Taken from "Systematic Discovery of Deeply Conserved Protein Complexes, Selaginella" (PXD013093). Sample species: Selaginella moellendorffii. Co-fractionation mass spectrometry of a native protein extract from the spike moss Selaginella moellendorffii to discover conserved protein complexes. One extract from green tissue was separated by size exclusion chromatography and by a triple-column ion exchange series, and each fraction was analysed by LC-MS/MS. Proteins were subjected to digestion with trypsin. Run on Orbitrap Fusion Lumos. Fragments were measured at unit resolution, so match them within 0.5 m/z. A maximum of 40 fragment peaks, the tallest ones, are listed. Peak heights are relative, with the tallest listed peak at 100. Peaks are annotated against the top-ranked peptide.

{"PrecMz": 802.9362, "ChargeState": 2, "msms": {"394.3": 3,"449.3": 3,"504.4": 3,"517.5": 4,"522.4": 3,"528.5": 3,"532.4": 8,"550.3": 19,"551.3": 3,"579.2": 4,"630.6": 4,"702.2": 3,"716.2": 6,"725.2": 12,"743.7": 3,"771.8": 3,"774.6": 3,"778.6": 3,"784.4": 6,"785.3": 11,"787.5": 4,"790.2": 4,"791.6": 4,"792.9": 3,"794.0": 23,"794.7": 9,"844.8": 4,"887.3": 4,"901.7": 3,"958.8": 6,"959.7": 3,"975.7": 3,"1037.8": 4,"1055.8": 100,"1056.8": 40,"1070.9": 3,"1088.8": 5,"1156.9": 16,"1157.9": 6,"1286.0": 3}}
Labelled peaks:
449.3: b4
517.5: y5
522.4: a5
528.5: y11^2
532.4: b5-18
550.3: b5
551.3: b5 13C
579.2: y12^2
630.6: y6
725.2: y14^2
743.7: y7
774.6: y15^2
794.0: parent-18^2
844.8: y8
901.7: y9
958.8: y10
959.7: y10 13C
975.7: b10
1037.8: y11-18
1055.8: y11
1056.8: y11 13C
1088.8: b11
1156.9: y12
1286.0: y13
Top hit: GVYETPGGTILSLAAR
Probability: 0.99
Monoisotopic mass: 1603.8570 Da
Precursor mass error: +0.5 ppm
Cleavages seen: 11 of 15
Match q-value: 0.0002
Measured neutral mass: 1603.858 Da
Stretches of unproven order: S12-R16